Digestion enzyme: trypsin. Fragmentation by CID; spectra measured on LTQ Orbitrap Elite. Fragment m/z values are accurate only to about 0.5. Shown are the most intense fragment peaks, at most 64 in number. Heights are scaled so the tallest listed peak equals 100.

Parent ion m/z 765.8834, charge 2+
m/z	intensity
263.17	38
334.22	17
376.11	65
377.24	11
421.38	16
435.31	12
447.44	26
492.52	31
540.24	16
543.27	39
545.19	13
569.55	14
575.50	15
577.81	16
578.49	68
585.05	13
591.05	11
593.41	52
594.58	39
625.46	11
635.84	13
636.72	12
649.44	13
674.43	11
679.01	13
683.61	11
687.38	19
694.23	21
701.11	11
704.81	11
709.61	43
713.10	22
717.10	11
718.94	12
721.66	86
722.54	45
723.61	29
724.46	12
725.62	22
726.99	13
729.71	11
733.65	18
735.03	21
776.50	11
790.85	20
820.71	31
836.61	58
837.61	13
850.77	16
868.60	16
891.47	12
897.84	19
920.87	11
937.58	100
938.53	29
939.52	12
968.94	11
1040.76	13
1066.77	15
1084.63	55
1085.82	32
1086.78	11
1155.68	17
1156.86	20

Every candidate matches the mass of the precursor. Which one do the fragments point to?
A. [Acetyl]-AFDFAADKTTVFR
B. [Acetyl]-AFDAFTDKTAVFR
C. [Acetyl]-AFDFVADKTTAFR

B, namely [Acetyl]-AFDAFTDKTAVFR. Matched b and y fragment ions: 9 for A, 16 for B and 8 for C.

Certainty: 99%
Labelled peaks: 421.38 -> y3; 492.52 -> y4; 593.41 -> y5; 721.66 -> y6; 836.61 -> y7; 937.58 -> y8; 1084.63 -> y9; 543.27 -> y9²⁺; 1155.68 -> y10; 578.49 -> y10²⁺; 709.61 -> y12²⁺; 376.11 -> b3; 447.44 -> b4; 575.50 -> y5-H2O; 377.24 -> b3 iso1; 722.54 -> y6 iso1; 837.61 -> y7 iso1; 1085.82 -> y9 iso1